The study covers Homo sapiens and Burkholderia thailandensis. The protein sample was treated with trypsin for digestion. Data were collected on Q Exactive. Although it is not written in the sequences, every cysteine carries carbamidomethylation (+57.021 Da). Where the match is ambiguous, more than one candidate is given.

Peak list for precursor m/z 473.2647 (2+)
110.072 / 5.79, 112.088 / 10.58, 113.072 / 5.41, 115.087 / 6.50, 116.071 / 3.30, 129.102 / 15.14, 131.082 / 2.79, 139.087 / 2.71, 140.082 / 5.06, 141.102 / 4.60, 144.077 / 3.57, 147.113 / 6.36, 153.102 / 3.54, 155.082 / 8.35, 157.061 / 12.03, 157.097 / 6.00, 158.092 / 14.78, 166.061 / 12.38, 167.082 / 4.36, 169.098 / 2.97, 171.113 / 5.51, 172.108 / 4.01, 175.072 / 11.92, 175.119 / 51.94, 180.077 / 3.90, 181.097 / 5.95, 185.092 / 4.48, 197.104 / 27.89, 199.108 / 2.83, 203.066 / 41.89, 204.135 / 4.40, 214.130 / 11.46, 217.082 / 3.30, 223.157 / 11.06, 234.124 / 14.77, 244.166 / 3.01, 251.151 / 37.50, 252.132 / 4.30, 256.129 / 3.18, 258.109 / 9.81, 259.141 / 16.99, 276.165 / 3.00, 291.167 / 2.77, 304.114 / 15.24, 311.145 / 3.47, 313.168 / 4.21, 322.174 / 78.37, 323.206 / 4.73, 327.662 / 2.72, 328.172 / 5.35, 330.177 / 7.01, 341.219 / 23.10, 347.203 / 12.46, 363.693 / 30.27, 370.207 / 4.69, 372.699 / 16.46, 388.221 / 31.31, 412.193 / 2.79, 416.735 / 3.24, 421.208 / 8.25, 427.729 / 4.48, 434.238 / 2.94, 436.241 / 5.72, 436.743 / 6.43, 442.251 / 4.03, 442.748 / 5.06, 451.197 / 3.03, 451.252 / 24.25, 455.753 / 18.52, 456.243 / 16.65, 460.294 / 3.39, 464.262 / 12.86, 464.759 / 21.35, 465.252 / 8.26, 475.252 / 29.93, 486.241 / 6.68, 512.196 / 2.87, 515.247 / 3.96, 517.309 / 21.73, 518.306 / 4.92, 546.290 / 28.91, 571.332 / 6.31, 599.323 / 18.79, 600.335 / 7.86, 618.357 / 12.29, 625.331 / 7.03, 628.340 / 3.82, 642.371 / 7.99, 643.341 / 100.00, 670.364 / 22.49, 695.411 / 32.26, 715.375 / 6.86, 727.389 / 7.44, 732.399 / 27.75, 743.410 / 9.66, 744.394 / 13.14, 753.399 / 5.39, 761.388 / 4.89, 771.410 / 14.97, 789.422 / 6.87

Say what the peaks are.
175.12 y1 +R, 276.17 y2 +T, 347.20 y3 +A, 517.31 y5 +GI, 618.36 y6 +T, 732.40 y7 +N, 214.13 b2 +GR, 328.17 b3 +N, 486.24 b5 +TG, 599.32 b6 +I, 670.36 b7 +A, 771.41 b8 +T, 158.09 y1-NH3, 259.14 y2-NH3, 330.18 y3-NH3, 715.38 y7-NH3, 436.24 y8-NH3 2+, 197.10 b2-NH3, 311.15 b3-NH3, 412.19 b4-NH3, 753.40 b8-H2O, 571.33 a6, 642.37 a7, 743.41 a8, 464.26 precursor-H2O 2+, 112.09 R-NH3 immonium

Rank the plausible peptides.
GRNTGIATR
Confidence: almost certain